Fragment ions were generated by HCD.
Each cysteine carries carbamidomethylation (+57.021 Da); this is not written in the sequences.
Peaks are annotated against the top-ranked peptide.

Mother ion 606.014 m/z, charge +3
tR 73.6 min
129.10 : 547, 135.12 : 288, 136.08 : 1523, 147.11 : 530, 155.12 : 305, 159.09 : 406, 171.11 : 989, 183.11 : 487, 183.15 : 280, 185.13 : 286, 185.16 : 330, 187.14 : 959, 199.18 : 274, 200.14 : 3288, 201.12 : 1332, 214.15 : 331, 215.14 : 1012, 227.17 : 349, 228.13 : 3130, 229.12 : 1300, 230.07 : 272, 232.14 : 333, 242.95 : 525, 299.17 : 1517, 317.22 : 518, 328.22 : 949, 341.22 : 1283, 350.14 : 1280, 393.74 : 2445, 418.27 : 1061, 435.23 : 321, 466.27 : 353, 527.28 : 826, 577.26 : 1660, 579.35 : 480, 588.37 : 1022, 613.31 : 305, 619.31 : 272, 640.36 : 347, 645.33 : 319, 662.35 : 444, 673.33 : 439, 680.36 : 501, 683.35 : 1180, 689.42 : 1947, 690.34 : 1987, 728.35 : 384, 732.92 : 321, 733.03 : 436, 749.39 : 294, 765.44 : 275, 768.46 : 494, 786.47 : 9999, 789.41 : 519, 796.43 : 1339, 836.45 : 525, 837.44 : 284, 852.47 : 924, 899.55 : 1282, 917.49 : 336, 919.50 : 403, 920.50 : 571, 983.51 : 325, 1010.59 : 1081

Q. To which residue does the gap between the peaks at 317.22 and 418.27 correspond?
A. Difference 101.05, in line with threonine (T) (residue mass 101.05).

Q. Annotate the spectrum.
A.
| m/z | ion |
|---|---|
| 147.11 | y1 |
| 317.22 | y3 |
| 418.27 | y4 |
| 588.37 | y6 |
| 689.42 | y7 |
| 786.47 | y8 |
| 393.74 | y8^2+ |
| 899.55 | y9 |
| 228.13 | b2 |
| 299.17 | b3 |
| 577.26 | b5 |
| 690.34 | b6 |
| 789.41 | b7 |
| 129.10 | y1-18 |
| 201.12 | y4-17^2+ |
| 768.46 | y8-18 |
| 1010.59 | y10-17 |
| 200.14 | a2 |
| 662.35 | a6 |
| 171.11 | int. GL |
| 185.13 | int. LA |
| 187.14 | int. LT-28 |
| 215.14 | int. LT |
| 229.12 | int. DI |
| 341.22 | int. IVQ |
| 350.14 | int. AYD |
| 527.28 | int. PTGLTG |
| 136.08 | immonium Y |

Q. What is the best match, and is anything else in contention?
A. {"NLAYDIVQLPTGLTGIK": "confident, 99%"}

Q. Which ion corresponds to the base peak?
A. The peak at m/z 786.47 is the ion y8, which here means the last 8 residues (PTGLTGIK), charge 1+.

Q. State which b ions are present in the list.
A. b2, b3, b5, b6 and b7.